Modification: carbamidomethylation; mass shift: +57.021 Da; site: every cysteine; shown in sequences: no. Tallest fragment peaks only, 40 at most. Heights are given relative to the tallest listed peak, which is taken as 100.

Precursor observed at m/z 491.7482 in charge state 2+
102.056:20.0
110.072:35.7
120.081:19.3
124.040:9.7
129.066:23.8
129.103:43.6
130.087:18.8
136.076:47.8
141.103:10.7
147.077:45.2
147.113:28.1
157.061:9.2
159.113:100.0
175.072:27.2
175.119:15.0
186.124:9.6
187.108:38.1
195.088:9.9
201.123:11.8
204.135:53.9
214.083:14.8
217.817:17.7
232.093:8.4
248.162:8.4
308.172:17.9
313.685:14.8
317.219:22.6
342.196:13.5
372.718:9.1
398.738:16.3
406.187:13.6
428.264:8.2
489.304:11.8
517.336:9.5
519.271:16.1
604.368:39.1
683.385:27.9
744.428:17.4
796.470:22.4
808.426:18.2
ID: SSGM(+15.99)SSLLGK
Estimated confidence: secure, 99%
Mass error: +1.8 ppm; Bond coverage: 7 of 9; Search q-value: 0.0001; Protein match: Craniofacial development protein 1 (CFDP1, Q9UEE9); Protein's organism: Homo sapiens
Matched peaks: 204.135 -> y2; 147.077 -> a2; 129.103 -> y1-18; 604.368 -> y6; 187.108 -> y2-17; 147.113 -> y1; 175.072 -> b2; 317.219 -> y3; 130.087 -> y1-17; 808.426 -> y8; 744.428 -> y8-64; 214.083 -> b3-18; 186.124 -> y2-18; 517.336 -> y5; 157.061 -> b2-18; 232.093 -> b3

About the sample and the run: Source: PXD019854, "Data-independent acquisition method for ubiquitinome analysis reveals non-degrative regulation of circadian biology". Origin (species): Homo sapiens. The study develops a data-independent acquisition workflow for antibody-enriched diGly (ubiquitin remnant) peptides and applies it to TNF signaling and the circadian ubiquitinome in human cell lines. Recorded for this sample: strain: U2OS; material: cells; treatment: MG132 (proteasome inhibitor); dose: 10 µM; time: 4 h; medium: DMEM with 10% fetal bovine serum; extract: diGly (K-ε-GG) antibody enrichment; fraction: pool P1. The proteins were cleaved with trypsin. MS instrument: Q Exactive | fragmentation: HCD.